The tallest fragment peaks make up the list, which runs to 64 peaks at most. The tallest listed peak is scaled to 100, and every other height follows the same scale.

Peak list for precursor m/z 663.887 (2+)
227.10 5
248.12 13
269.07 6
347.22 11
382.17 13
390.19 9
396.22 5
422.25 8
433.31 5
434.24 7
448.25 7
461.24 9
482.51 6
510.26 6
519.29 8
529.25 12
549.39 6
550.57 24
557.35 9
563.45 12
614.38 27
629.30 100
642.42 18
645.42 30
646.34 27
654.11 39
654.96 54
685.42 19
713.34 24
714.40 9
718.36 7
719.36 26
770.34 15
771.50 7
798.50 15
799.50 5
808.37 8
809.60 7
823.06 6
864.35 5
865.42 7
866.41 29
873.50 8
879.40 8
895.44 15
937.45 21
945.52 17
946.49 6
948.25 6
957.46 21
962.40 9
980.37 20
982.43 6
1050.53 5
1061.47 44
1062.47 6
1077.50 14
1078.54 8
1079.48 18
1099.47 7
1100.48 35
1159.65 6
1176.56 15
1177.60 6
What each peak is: 227.10 -> b(2), 248.12 -> y(2), 347.22 -> y(3), 390.19 -> b(3), 433.31 -> a(4), 448.25 -> y(4), 461.24 -> b(4), 519.29 -> y(5), 654.96 -> p-H2O²⁺, 719.36 -> y(7), 808.37 -> b(7), 866.41 -> y(8), 879.40 -> b(8), 937.45 -> y(9), 962.40 -> b(9)-H2O, 980.37 -> b(9), 1061.47 -> b(10)-H2O, 1062.47 -> b(10)-H2O 13C, 1079.48 -> b(10), 1100.48 -> y(10), 1176.56 -> b(11), 1177.60 -> b(11) 13C
Proposed sequence: LLYAFAEATVPK(+4), probability 99%
Mods: a SILAC label on K12 | Elemental formula: C64H95[2H]4N13O17 | Intensity explained: 38% | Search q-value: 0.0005 | Protein: Propionyl-CoA carboxylase beta chain, mitochondrial (PCCB, P05166) | Position in protein: 415-426

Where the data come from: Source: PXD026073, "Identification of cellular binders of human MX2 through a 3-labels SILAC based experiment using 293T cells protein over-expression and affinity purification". Origin (species): Homo sapiens. SILAC-labelled 293T cells transfected with tagged constructs; streptavidin affinity purification; pooled samples on SDS-PAGE, in-gel trypsin digestion; nanoLC C18 reversed phase, Orbitrap Velos Pro, data-dependent Top20 CID. Experimental condition: strain: 293T; material: cell lysate; extract: streptavidin affinity purification. The proteins underwent trypsin digestion. Spectrometer: LTQ Orbitrap Velos. Low-resolution MS/MS; allow 0.5 m/z on fragment masses.